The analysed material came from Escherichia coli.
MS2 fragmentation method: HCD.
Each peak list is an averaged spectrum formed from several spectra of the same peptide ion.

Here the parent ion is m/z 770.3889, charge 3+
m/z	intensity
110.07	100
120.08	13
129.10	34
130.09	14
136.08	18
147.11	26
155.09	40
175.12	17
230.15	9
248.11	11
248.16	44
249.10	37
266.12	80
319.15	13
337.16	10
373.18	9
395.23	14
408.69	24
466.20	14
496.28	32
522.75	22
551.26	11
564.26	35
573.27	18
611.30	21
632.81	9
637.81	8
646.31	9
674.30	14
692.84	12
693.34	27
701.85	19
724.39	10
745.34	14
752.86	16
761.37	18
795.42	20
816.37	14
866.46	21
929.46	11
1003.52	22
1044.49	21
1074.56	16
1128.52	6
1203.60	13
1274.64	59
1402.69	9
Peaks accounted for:
imm(H): 110.07
imm(F): 120.08
y(1)-H2O: 129.10
y(1)-NH3: 130.09
y(1): 147.11
y(2)-H2O: 230.15
y(2): 248.16
int. HQ: 266.12
int. HQA: 337.16
y(3): 395.23
int. HQAE: 466.20
y(4): 496.28
y(5): 611.30
y(13)-H2O++: 692.84
y(13)-NH3++: 693.34
y(13)++: 701.85
y(6): 724.39
y(14)-H2O++: 761.37
y(7): 795.42
y(8): 866.46
y(9): 1003.52
y(10): 1074.56
y(11): 1203.60
y(12): 1274.64
y(13): 1402.69
Possible peptides:
- VDDLQAKHQAEAHAAIDTFTK (confidence 99%)
Mods: none | Chemical formula: C100H157N29O34 | Monoisotopic mass: 2308.1448 Da | Explained intensity: 64% | Bonds covered: 13 of 20 | Source protein: Transcription termination/antitermination protein NusA (nusA, P0AFF6) | Residues the ladder does not order: V1-H8